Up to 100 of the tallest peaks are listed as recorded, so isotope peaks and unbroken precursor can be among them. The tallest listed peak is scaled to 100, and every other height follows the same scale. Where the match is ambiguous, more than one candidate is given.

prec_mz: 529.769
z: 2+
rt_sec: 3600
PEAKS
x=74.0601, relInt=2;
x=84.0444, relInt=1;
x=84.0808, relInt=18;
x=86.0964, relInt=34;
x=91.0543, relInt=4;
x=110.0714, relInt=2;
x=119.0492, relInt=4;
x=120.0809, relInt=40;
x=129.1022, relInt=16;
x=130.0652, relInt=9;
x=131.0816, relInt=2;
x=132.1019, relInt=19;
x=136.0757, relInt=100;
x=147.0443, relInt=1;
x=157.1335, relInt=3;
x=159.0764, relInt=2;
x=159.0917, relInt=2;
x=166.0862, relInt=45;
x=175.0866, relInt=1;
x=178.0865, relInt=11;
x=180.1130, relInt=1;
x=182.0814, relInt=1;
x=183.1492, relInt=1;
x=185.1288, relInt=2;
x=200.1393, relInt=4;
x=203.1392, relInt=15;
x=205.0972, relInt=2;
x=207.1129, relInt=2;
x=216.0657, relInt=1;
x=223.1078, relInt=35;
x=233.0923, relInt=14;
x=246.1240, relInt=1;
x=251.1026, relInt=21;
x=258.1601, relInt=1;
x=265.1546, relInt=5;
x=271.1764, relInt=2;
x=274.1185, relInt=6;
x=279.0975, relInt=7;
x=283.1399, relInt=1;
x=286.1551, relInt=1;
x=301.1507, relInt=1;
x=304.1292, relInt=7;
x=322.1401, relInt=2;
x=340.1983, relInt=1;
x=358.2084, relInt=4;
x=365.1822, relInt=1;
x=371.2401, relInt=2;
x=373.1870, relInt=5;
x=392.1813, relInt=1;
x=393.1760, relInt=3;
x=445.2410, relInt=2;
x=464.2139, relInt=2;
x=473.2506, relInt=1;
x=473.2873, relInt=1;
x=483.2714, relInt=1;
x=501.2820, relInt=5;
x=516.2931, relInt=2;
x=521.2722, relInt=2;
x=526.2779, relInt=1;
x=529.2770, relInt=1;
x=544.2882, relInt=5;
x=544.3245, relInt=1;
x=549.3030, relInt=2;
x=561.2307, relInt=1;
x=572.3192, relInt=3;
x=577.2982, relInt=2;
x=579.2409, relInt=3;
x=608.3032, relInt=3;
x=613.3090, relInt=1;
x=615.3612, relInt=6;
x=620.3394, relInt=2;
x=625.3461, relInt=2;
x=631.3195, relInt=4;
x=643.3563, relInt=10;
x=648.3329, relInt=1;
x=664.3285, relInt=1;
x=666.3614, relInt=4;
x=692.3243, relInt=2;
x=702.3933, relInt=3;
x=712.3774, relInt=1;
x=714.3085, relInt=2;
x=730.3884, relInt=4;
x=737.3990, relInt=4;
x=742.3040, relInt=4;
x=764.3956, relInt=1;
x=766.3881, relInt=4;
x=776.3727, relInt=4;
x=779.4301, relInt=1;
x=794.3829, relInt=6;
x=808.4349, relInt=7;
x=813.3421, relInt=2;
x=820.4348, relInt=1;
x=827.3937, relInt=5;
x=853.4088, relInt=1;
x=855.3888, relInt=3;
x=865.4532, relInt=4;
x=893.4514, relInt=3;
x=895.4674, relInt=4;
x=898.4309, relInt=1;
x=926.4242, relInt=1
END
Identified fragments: 166.0862 (y1 +F) | 265.1546 (y2 +V) | 666.3614 (y5 +KSW) | 737.3990 (y6 +A) | 808.4349 (y7 +A) | 895.4674 (y8 +S) | 251.1026 (b2 +YS) | 322.1401 (b3 +A) | 393.1760 (b4 +A) | 521.2722 (b5 +K) | 608.3032 (b6 +S) | 794.3829 (b7 +W) | 893.4514 (b8 +V) | 233.0923 (b2-H2O) | 304.1292 (b3-H2O) | 776.3727 (b7-H2O) | 223.1078 (a2) | 365.1822 (a4) | 766.3881 (a7) | 865.4532 (a8) | 131.0816 (internal-SA-CO) | 159.0764 (internal-SA) | 200.1393 (internal-AK) | 246.1240 (internal-SW-CO) | 258.1601 (internal-WV-CO) | 271.1764 (internal-AAK) | 274.1185 (internal-SW) | 286.1551 (internal-WV) | 358.2084 (internal-SAAK) | 373.1870 (internal-SWV) | 473.2506 (internal-AKSW) | 501.2820 (internal-KSWV) | 84.0808 (imm(K-NH3)) | 120.0809 (imm(F)) | 136.0757 (imm(Y)) | 159.0917 (imm(W))
Sequence: YSAAKSWVF
How sure: almost certain, 99%
Elemental formula: C52H71N11O13
Monoisotopic mass: 1057.5233 Da
Backbone bonds with an ion: 8 of 8
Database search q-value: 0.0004
Protein's organism: Homo sapiens

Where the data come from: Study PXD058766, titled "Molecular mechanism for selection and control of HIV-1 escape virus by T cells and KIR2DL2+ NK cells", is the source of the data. Species in the dataset: Homo sapiens and Human immunodeficiency virus 1. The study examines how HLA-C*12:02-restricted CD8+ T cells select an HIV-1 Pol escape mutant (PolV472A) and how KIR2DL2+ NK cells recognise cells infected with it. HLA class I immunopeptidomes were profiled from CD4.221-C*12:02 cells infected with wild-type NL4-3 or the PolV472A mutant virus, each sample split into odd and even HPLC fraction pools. Recorded for this sample: strain: CD4.221-C*12:02; material: B lymphoblastoid cells; treatment: HIV-1 NL4-3 PolV472A infection; genotype: virus Pol V472A mutant; time: 3 days post infection; extract: HLA class I peptides (W6/32 immunoprecipitation); fraction: even fraction pool. Prep note: protease digestion skipped. The mass spectrometer used for acquisition was Q Exactive HF.